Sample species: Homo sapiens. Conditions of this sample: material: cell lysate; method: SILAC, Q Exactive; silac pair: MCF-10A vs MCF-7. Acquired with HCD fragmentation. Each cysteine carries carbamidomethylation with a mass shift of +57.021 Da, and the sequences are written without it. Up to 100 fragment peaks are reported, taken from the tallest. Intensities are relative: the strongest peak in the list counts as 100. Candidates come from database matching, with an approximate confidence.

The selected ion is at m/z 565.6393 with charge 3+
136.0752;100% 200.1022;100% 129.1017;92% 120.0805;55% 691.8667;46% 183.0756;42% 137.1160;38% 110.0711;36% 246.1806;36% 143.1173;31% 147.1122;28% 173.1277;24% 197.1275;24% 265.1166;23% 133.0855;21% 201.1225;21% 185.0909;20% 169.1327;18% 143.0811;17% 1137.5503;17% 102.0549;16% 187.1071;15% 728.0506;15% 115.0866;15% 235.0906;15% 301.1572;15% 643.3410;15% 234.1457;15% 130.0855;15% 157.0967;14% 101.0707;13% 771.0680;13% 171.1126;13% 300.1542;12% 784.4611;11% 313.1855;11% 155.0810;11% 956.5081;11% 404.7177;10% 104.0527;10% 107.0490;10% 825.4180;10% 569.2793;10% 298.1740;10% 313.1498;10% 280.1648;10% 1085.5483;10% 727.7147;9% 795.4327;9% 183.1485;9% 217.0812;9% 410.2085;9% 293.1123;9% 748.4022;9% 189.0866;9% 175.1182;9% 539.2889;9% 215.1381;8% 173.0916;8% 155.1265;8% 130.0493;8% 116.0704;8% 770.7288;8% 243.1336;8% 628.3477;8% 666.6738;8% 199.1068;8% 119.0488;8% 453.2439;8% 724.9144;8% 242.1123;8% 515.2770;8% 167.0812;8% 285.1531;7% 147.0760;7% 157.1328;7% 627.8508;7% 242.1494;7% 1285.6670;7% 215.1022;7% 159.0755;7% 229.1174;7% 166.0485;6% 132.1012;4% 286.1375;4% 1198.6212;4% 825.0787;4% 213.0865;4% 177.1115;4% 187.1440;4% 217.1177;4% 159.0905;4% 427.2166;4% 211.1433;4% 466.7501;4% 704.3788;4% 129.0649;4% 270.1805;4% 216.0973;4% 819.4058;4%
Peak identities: 147.1122: y1; 246.1806: y2; 515.2770: y5; 784.4611: y7; 956.5081: y9; 1085.5483: y10; 1198.6212: y11; 1285.6670: y12; 643.3410: y12(2+); 691.8667: y13(2+); 748.4022: y14(2+); 200.1022: b2; 313.1855: b3; 129.1017: y1-18; 130.0855: y1-17; 183.0756: b2-17; 280.1648: internal LPS-18; 286.1375: internal GDL; 298.1740: internal LPS; 300.1542: internal LEG; 427.2166: internal PSLE; 101.0707: imm. Q; 102.0549: imm. E
Assignment: AQLPSLEGDLRGPDVK
Reliability: confident
Formula: C73H123N21O25; Calculated monoisotopic mass: 1693.8999 Da; Error: -2.3 ppm; Explained intensity: 35%; Backbone bonds with an ion: 10 of 15; From protein: Neuroblast differentiation-associated protein AHNAK (AHNAK, Q09666); Residues: 5257-5272; Species: Homo sapiens; Observed mass: 1693.896 Da; Residues the ladder does not order: A1-Q2, G8-D9, L10-R11, G12-D14